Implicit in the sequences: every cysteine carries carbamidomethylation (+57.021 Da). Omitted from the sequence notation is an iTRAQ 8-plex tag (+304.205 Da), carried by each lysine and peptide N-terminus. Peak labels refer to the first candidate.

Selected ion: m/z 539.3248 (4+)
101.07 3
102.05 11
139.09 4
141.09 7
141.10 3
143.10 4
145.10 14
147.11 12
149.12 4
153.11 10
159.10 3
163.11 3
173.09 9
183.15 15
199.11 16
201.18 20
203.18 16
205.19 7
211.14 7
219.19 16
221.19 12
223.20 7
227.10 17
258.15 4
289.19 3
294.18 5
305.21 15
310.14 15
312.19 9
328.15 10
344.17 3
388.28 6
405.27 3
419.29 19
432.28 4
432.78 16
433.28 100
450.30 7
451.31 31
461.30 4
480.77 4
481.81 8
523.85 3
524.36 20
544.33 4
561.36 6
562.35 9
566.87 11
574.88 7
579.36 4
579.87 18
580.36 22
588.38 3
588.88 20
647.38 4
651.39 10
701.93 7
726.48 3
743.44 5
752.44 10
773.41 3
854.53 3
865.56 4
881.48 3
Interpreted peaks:
mz,ion
101.07,imm. Q
102.05,imm. E
294.18,internal PIT-18
305.21,cleaved tag
310.14,internal TPE-18
312.19,internal PIT
328.15,internal TPE
433.28,b2(2+)
451.31,y1
480.77,y6-18(2+)
481.81,b3(2+)
562.35,y2-18
579.87,b5-18(2+)
580.36,y2
588.88,b5(2+)
651.39,y3
701.93,b7(2+)
743.44,b8-18(2+)
752.44,y4
865.56,b2
881.48,y5
Interpretation: QKPITPETAEK, confident, 99%
Elemental formula: C75[13C]21H164N23[15N]3O28; Monoisotopic mass: 2153.2824 Da; Error: -5.7 ppm; Backbone bonds with an ion: 8 of 10; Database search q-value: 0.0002; Measured neutral mass: 2153.270 Da; Residues the ladder does not order: Q1-K2, I4-T5

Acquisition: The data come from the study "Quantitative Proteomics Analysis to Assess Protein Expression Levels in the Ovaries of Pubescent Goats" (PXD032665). Source species: Capra hircus. The digestion used trypsin. Analysis was carried out on Q Exactive HF.